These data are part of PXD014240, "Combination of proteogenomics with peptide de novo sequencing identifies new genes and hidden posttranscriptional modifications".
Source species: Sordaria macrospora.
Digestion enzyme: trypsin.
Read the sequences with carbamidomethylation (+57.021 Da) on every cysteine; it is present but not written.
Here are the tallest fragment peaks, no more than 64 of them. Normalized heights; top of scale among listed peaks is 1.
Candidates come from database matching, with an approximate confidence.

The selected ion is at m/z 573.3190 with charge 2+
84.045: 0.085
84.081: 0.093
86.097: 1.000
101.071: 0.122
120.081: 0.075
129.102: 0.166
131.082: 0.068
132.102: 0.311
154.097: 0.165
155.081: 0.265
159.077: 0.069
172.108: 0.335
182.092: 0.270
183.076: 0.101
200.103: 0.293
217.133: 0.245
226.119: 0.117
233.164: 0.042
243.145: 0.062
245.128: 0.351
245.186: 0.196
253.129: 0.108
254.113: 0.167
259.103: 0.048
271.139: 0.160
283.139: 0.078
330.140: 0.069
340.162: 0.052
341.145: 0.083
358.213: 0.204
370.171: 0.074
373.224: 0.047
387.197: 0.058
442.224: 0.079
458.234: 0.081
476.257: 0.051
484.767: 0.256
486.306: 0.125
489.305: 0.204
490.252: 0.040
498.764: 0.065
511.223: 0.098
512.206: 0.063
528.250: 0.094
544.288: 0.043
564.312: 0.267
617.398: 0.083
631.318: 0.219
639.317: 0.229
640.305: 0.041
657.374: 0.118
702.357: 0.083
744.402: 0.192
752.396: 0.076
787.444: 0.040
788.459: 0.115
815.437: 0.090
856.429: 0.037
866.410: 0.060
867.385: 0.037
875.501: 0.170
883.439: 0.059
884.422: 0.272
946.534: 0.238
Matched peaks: {"132.102": "y_1 +L", "245.186": "y_2 +I", "489.305": "y_4 +PF", "617.398": "y_5 +K", "788.459": "y_7 +GN", "875.501": "y_8 +S", "946.534": "y_9 +A", "200.103": "b_2 +QA", "271.139": "b_3 +A", "182.092": "b_2-H2O", "183.076": "b_2-NH3", "253.129": "b_3-H2O", "254.113": "b_3-NH3", "340.162": "b_4-H2O", "341.145": "b_4-NH3", "511.223": "b_6-H2O", "512.206": "b_6-NH3", "639.317": "b_7-H2O", "640.305": "b_7-NH3", "883.439": "b_9-H2O", "884.422": "b_9-NH3", "442.224": "b_9-H2O^2", "498.764": "b_10-H2O^2", "101.071": "a_1", "172.108": "a_2", "243.145": "a_3", "564.312": "prec-H2O^2", "131.082": "internal-AS-CO", "159.077": "internal-AS", "217.133": "internal-PF-CO", "245.128": "internal-PF", "259.103": "internal-SGN", "330.140": "internal-ASGN", "358.213": "internal-PFI", "373.224": "internal-KPF", "387.197": "internal-SGNK", "486.306": "internal-KPFI", "84.045": "immonium Q-NH3", "84.081": "immonium K-NH3", "86.097": "immonium L/I", "120.081": "immonium F"}
Assignment: QAASGNKPFIL (prob. 99%)
Monoisotopic mass: 1144.6241 Da; Precursor error: -0.5 ppm; Explained intensity: 74%; Bond coverage: 7 of 10; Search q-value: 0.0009; Taxon: Sordaria macrospora; Termini: one end was not made by the enzyme; Order not shown by the fragments: Q1-A2, G5-N6, P8-F9